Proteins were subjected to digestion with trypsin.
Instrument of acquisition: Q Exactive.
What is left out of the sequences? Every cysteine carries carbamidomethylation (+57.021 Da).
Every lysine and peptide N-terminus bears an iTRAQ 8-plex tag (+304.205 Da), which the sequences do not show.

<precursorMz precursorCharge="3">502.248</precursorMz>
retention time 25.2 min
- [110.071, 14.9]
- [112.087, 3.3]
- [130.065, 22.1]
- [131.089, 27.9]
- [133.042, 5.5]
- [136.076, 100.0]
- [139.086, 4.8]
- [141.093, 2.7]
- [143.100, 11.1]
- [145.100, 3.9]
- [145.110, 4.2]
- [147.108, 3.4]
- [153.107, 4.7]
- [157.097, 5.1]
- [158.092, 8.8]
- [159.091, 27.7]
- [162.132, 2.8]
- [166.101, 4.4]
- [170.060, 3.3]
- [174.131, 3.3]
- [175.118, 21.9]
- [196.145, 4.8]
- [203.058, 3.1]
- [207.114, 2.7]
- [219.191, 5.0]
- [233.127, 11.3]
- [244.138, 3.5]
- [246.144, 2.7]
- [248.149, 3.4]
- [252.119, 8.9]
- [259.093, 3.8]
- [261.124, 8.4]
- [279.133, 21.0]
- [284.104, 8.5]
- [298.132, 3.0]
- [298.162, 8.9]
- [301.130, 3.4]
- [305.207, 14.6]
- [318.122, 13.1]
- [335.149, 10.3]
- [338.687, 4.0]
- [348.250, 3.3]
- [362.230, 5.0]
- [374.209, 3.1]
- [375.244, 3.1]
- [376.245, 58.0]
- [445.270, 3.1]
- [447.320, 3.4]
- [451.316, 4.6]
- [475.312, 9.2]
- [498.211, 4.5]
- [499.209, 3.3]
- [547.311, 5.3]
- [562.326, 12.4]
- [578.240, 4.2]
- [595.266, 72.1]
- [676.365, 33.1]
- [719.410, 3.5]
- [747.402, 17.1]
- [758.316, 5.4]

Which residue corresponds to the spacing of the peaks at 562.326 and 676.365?
The spacing comes out at 114.039. That corresponds to asparagine (N), residue mass 114.043.

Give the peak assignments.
{"immonium R-NH3": 112.087, "immonium C(cam)": 133.042, "immonium Y": 136.076, "y1-NH3": 158.092, "immonium W": 159.091, "y1": 175.118, "YP-CO internal": 233.127, "YP internal": 261.124, "y4++": 298.132, "y2-NH3": 318.122, "y2": 335.149, "a1": 348.250, "b1": 376.245, "y3": 498.211, "b2": 562.326, "y4-NH3": 578.240, "y4": 595.266, "b3": 676.365, "a4": 719.410, "b4": 747.402, "y5": 758.316}

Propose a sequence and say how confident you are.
{"AWNAYPYCR": 0.99}

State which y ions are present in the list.
y1, y2, y3, y4 and y5.

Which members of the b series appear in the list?
b1, b2, b3 and b4.

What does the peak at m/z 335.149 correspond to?
m/z 335.149 is assigned as y2, that is, the last 2 residues (CR), charge 1+.

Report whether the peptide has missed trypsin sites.
The peptide contains none.